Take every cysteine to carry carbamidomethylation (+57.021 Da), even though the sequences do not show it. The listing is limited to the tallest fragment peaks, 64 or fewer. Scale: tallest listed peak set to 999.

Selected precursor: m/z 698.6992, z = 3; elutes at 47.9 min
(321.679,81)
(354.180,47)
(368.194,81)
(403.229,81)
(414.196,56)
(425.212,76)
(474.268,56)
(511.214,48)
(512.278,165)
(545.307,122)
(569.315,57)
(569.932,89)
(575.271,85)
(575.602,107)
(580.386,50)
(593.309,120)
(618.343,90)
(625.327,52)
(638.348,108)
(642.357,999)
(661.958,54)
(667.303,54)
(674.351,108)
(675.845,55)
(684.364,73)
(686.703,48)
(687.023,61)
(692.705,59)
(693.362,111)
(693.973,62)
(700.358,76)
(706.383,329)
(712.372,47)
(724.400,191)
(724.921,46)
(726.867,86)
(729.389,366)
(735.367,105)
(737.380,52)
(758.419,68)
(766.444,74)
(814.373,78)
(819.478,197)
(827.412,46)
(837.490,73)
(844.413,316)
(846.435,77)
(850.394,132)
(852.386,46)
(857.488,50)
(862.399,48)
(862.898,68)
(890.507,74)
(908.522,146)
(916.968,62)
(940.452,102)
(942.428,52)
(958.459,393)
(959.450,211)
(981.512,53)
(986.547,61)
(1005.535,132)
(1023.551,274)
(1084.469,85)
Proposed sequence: EQKPQILADLNDSPAANAAK
Conf.: almost certain
Modifications: none
Monoisotopic mass: 2093.0753 Da
Explained intensity: 66%
Backbone bonds with an ion: 11 of 19
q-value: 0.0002
Observed mass: 2093.076 Da
Stretches of unproven order: E1-I6, N17-K20
Ions assigned: [(321.679, "y7 2+"), (354.180, "int PAAN"), (368.194, "b3-H2O"), (403.229, "y4"), (414.196, "y9-NH3 2+"), (425.212, "int PAANA"), (474.268, "y5"), (512.278, "b9 2+"), (545.307, "y6"), (593.309, "b5-H2O"), (625.327, "y7-NH3"), (638.348, "int PQILAD"), (642.357, "y7"), (674.351, "b12-H2O 2+"), (706.383, "b6-H2O"), (724.400, "b6"), (726.867, "b13 2+"), (729.389, "y8"), (819.478, "b7-H2O"), (837.490, "b7"), (844.413, "y9"), (846.435, "b16 2+"), (890.507, "b8-H2O"), (908.522, "b8"), (940.452, "y10-H2O"), (958.459, "y10"), (1005.535, "b9-H2O"), (1023.551, "b9")]

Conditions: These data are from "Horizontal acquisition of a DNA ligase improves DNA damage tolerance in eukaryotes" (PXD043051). Sample origin: Adineta vaga. Sample conditions: material: whole animal soluble protein extract. Enzyme: trypsin. What were the spectra measured on? timsTOF Pro.